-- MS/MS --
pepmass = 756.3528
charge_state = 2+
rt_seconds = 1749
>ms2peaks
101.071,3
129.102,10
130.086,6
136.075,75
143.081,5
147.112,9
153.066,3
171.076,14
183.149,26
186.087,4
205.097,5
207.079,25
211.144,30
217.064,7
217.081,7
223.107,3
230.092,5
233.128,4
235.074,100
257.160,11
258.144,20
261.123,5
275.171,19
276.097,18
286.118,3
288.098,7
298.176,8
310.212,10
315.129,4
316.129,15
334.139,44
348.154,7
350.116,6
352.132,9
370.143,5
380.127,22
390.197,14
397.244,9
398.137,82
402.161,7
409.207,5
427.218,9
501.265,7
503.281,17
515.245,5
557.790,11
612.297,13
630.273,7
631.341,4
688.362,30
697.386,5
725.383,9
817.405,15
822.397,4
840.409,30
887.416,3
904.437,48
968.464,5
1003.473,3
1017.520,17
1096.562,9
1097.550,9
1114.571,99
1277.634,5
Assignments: 147.112 (y1 +K), 275.171 (y2 +Q), 390.197 (y3 +D), 503.281 (y4 +L), 631.341 (y5 +Q), 688.362 (y6 +G), 817.405 (y7 +E), 409.207 (y7^2), 904.437 (y8 +S), 1017.520 (y9 +L), 1114.571 (y10 +P), 557.790 (y10^2), 1277.634 (y11 +Y), 235.074 (b2 +M[Oxidation]S), 398.137 (b3 +Y), 129.102 (y1-H2O), 130.086 (y1-NH3), 257.160 (y2-H2O), 258.144 (y2-NH3), 887.416 (y8-NH3), 1096.562 (y10-H2O), 1097.550 (y10-NH3), 171.076 (b2-CH4SO), 217.064 (b2-H2O), 334.139 (b3-CH4SO), 380.127 (b3-H2O), 207.079 (a2), 370.143 (a3), 183.149 (internal-PL-CO), 186.087 (internal-GQ), 211.144 (internal-PL), 217.081 (internal-SE), 233.128 (internal-YP-CO), 261.123 (internal-YP), 298.176 (internal-PLS), 315.129 (internal-EGQ), 348.154 (internal-SYP), 402.161 (internal-SEGQ), 427.218 (internal-PLSE), 612.297 (internal-PLSEGQ), 101.071 (Imm-Q), 136.075 (Imm-Y)
Candidate sequences: {"M[Oxidation]SYPLSEGQLDQK": "almost certain"}
Theoretical neutral mass: 1510.6974 Da; Precursor error: -4.2 ppm; Measured neutral mass: 1510.691 Da; Residues the ladder does not order: M1-S2

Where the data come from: The analysed material came from Homo sapiens. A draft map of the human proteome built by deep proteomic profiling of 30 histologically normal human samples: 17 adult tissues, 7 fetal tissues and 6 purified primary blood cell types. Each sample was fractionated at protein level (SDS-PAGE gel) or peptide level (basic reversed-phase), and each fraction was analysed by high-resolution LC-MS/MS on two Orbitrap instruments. Sample conditions: clinical group: histologically normal; time: adult; material: liver; extract: basic reversed-phase peptide fractionation; method: basic reversed-phase fractionation, LTQ Orbitrap Velos; fraction: 15. Peptides were fragmented with HCD.